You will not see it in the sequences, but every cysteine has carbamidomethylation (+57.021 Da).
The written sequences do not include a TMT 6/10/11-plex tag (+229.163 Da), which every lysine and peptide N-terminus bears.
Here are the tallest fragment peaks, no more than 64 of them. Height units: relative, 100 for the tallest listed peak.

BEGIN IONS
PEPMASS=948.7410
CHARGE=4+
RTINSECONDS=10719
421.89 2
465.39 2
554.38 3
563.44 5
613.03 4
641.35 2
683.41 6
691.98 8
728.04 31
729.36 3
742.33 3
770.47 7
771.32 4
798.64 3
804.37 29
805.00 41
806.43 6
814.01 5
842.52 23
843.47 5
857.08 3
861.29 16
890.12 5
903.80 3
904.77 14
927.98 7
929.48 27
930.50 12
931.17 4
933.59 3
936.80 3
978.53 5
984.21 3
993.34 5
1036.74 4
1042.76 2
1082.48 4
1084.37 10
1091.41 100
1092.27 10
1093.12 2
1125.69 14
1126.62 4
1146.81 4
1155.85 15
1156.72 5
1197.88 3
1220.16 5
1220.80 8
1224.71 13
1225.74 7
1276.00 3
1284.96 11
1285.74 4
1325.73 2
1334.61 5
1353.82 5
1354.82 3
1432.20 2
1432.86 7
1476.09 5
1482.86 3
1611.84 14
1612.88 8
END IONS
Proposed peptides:
1. EQQNISPVVEEEPEFSLPQPSLHDLTQDK [99%]
Explained intensity: 64%
Cleavages seen: 13 of 28
Observed mass: 3790.935 Da
Stretches of unproven order: E1-N4, P7-V8, E14-F15, P18-Q19, P20-K29
Fragment annotation: 1091.41 = y17^2, 728.04 = y17^3, 804.37 = y12^2, 929.48 = b6, 842.52 = b5, 861.29 = y13^2, 1155.85 = y18^2, 904.77 = y14^2, 1611.84 = b12, 1125.69 = b8, 1224.71 = b9, 1284.96 = y20^2, 1084.37 = b17-H2O^2, 1612.88 = b12+i, 691.98 = y10^2, 1225.74 = b9+i, 1220.16 = y19^2, 843.47 = b5+i, 1353.82 = b10, 1126.62 = b8+i, 1036.74 = b16^2, 729.36 = b4, 1354.82 = b10+i, 1482.86 = b11, 1042.76 = y16^2, 1432.20 = y23^2

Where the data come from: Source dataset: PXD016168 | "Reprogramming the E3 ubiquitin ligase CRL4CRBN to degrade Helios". organism=Homo sapiens. Recorded for this sample: run type: fraction series; strain: Jurkat; material: cells; health: T-cell acute lymphoblastic leukemia cell line; time: 4 hours; tmt channels: vehicle (DMSO) x3, ALV1 1 µM, ALV2 1 µM; fraction: 15. The protease here was trypsin. Mass spectrometer: Orbitrap Fusion Lumos. Fragmentation method: CID. Fragment m/z values are accurate only to about 0.5.